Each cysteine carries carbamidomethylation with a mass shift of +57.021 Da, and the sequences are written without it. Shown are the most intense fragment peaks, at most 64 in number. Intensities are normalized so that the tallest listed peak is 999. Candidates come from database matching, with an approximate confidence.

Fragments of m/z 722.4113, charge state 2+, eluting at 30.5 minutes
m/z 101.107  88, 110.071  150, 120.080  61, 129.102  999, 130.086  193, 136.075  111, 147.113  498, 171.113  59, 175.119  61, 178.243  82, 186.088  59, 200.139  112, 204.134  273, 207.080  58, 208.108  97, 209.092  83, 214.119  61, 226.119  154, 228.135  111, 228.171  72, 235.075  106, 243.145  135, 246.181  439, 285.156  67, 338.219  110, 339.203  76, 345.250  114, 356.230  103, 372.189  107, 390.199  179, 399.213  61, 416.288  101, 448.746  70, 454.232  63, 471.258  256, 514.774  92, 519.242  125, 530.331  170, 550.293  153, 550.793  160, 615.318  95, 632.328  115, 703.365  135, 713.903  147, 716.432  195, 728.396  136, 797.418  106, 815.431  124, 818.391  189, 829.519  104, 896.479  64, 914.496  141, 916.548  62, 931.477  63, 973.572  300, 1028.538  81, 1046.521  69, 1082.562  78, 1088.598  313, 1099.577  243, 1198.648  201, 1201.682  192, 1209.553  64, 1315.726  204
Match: KNLDGSISVNAVVK (confidence 0.99)
Formula: C62H110N18O21; Calculated monoisotopic mass: 1442.8093 Da; Share of listed intensity explained: 78%; Bond coverage: 13 of 13; Protein match: Cell division protein FtsA (ftsA, A0A2M8TW97); Position in protein: 22-35; Order taken from the database: none
Ions assigned: 147.113 -> y1; 246.181 -> y2; 345.250 -> y3; 416.288 -> y4; 530.331 -> y5; 716.432 -> y7; 829.519 -> y8; 916.548 -> y9; 973.572 -> y10; 1088.598 -> y11; 1201.682 -> y12; 1315.726 -> y13; 243.145 -> b2; 356.230 -> b3; 471.258 -> b4; 615.318 -> b6; 728.396 -> b7; 815.431 -> b8; 914.496 -> b9; 1028.538 -> b10; 514.774 -> b10^2; 1099.577 -> b11; 550.293 -> b11^2; 1198.648 -> b12; 129.102 -> y1-18; 130.086 -> y1-17; 228.171 -> y2-18; 226.119 -> b2-17; 338.219 -> b3-18; 339.203 -> b3-17; 454.232 -> b4-17; 797.418 -> b8-18; 399.213 -> b8-18^2; 896.479 -> b9-18; 448.746 -> b9-18^2; 101.107 -> a1; 713.903 -> p-17^2; 171.113 -> int. AV; 186.088 -> int. NA; 200.139 -> int. NL-28; 214.119 -> int. VN; 228.135 -> int. NL; 285.156 -> int. VNA; 372.189 -> int. SVNA; 550.793 -> b11^2 13C

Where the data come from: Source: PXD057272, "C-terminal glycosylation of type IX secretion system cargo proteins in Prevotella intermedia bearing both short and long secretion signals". Organism of origin: Prevotella intermedia ATCC 25611 = DSM 20706. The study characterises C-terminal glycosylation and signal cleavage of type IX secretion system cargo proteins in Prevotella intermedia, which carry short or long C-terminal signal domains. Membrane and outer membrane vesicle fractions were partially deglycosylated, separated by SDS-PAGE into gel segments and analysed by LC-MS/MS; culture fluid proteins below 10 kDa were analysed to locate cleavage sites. Sample conditions: strain: ATCC 25611; medium: brain-heart infusion and tryptic soy broth with hemin, vitamin K and cysteine; time: 24 h growth. Proteins were cut into peptides with trypsin. Instrument for these spectra: Orbitrap Fusion Lumos.